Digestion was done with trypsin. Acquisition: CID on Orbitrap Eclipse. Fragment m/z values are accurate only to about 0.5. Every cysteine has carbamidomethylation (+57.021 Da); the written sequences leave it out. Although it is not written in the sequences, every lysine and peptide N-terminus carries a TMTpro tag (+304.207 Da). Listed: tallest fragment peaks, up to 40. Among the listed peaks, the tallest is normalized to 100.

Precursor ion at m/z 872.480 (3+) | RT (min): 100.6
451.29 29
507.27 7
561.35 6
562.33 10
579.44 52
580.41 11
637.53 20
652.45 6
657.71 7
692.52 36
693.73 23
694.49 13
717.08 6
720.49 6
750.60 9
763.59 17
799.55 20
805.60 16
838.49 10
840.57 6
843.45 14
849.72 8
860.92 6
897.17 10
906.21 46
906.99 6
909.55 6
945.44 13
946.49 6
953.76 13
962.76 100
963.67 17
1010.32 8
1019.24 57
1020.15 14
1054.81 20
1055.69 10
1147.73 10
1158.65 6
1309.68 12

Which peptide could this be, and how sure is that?
SIFWADDGLDTGDLLLQK - secure

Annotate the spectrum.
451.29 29 y1+
507.27 7 n/a
561.35 6 y2-H2O+
562.33 10 y2-NH3+
579.44 52 y2+
580.41 11 y2+ iso1
637.53 20 n/a
652.45 6 b3+
657.71 7 n/a
692.52 36 y3+
693.73 23 n/a
694.49 13 n/a
717.08 6 n/a
720.49 6 n/a
750.60 9 n/a
763.59 17 b11++
799.55 20 n/a
805.60 16 y4+
838.49 10 b4+
840.57 6 b13-H2O++
843.45 14 n/a
849.72 8 b13++
860.92 6 n/a
897.17 10 b14-H2O++
906.21 46 b14++
906.99 6 n/a
909.55 6 b5+
945.44 13 n/a
946.49 6 n/a
953.76 13 b15-H2O++
962.76 100 b15++
963.67 17 n/a
1010.32 8 b16-H2O++
1019.24 57 b16++
1020.15 14 n/a
1054.81 20 n/a
1055.69 10 n/a
1147.73 10 n/a
1158.65 6 n/a
1309.68 12 b9+

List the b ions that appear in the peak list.
b3, b4, b5, b9, b11, b13, b14, b15 and b16.

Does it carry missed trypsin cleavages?
No site was missed.

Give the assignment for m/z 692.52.
The ion y3+ gives the peak at m/z 692.52; it corresponds to the last 3 residues (LQK), charge 1+.